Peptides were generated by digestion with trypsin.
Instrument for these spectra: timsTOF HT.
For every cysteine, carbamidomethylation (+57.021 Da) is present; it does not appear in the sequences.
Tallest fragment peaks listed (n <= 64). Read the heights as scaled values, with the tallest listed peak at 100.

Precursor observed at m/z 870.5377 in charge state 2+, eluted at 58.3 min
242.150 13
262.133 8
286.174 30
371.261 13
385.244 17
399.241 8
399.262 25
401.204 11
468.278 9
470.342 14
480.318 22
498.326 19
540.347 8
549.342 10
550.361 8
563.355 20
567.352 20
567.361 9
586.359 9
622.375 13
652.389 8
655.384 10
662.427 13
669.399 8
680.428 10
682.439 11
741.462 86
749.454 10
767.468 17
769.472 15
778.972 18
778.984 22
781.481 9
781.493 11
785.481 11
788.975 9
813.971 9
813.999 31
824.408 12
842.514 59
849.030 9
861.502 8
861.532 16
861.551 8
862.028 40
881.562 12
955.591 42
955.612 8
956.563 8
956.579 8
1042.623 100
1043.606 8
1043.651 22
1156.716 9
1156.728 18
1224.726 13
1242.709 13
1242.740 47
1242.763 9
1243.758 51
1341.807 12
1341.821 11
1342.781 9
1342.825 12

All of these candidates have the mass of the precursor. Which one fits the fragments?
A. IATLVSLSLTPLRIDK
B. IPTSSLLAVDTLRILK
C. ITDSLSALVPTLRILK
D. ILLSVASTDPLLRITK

Option: A; peptide: IATLVSLSLTPLRIDK. Matched b and y ions per candidate: 11 for A, 2 for B, 2 for C and 3 for D.

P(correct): 99%
Fragment matches:
| m/z | ion |
|---|---|
| 741.462 | y6 |
| 842.514 | y7 |
| 955.591 | y8 |
| 1042.623 | y9 |
| 1242.740 | y11 |
| 1341.807 | y12 |
| 813.999 | y15 2+ |
| 286.174 | b3 |
| 399.262 | b4 |
| 498.326 | b5 |
| 785.481 | b8 |
| 1224.726 | y11-H2O |
| 769.472 | y14-H2O 2+ |
| 480.318 | b5-H2O |
| 567.352 | b6-H2O |
| 680.428 | b7-H2O |
| 767.468 | b8-H2O |
| 788.975 | b15-NH3 2+ |
| 861.532 | p-H2O 2+ |
| 862.028 | p-NH3 2+ |
| 385.244 | int. ATLV |